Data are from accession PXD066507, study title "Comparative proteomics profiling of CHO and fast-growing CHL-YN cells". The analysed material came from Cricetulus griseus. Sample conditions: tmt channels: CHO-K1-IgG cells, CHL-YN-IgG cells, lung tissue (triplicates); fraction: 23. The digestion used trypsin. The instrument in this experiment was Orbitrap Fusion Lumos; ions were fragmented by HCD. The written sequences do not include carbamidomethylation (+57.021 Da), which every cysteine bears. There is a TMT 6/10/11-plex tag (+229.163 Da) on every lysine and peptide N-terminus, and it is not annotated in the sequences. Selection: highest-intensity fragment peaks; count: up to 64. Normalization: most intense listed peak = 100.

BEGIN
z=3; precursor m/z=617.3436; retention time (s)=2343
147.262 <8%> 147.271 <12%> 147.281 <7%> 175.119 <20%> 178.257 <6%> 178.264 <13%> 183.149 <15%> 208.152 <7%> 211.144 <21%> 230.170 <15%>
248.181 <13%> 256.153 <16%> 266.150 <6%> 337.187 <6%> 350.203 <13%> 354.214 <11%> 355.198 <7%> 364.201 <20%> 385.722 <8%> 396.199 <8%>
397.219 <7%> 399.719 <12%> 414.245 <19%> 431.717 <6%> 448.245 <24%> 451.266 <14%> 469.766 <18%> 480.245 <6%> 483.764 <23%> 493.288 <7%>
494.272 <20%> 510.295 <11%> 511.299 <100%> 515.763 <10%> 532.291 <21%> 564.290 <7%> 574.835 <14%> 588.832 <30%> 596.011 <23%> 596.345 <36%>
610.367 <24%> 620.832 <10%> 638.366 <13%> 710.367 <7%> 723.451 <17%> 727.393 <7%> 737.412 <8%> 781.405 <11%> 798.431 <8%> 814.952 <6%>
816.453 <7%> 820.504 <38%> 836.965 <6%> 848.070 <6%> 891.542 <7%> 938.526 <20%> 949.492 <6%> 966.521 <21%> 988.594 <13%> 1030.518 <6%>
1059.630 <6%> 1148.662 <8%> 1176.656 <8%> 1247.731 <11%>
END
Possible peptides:
1) M(ox)REEAPAPLVPPAAR, probability 0.99
Modified residues: oxidation on M1; Elemental formula: C78[13C]4H137N22[15N]O23S; Monoisotopic mass: 1849.0083 Da; Precursor mass error: +0.4 ppm; Explained intensity: 52%; Backbone bonds with an ion: 10 of 14; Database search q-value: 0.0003; Neutral mass: 1849.009 Da; Residues whose order the peaks leave open: R2-E4, P12-A14
Assignments: 175.119 -> y1+ +R, 414.245 -> y4+ +PAA, 511.299 -> y5+ +P, 256.153 -> y5++, 610.367 -> y6+ +V, 723.451 -> y7+ +L, 820.504 -> y8+ +P, 891.542 -> y9+ +A, 988.594 -> y10+ +P, 1059.630 -> y11+ +A, 737.412 -> y14++ +REE, 396.199 -> b4++, 431.717 -> b5++ +A, 480.245 -> b6++ +P, 1030.518 -> b7+ +A, 515.763 -> b7++, 564.290 -> b8++ +P, 620.832 -> b9++ +L, 397.219 -> y4-NH3+, 494.272 -> y5-NH3+, 727.393 -> b4-CH4SO+, 798.431 -> b5-CH4SO+, 966.521 -> b7-CH4SO+, 1176.656 -> b9-CH4SO+, 596.011 -> parent-CH4SO+++, 266.150 -> PAP internal, 337.187 -> APAP internal, 230.170 -> whole tag, 596.345 -> parent-CH4SO+++ M+1